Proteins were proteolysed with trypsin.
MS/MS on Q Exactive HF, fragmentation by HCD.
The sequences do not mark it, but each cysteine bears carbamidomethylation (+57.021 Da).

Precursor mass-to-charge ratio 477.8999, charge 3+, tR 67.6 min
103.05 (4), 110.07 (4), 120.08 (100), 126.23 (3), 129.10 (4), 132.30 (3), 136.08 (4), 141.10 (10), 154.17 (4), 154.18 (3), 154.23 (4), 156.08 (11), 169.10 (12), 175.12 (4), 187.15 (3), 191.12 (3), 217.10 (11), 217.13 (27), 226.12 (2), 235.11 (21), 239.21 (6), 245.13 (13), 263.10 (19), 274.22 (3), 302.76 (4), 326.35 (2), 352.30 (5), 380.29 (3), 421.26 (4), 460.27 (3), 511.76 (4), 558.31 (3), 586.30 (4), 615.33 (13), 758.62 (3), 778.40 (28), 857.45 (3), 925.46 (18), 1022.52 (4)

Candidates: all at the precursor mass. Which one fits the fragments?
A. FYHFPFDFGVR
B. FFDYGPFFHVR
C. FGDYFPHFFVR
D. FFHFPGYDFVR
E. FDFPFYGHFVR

E, that is, FDFPFYGHFVR.

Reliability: 99%
Ion assignments: Imm-H (110.07) | Imm-F (120.08) | Imm-Y (136.08) | y1 (175.12) | internal-FP-28 (217.13) | a2 (235.11) | internal-FP (245.13) | b2 (263.10) | y3 (421.26) | y8(2+) (511.76) | y4 (558.31) | y5 (615.33) | y6 (778.40) | y7 (925.46) | y8 (1022.52)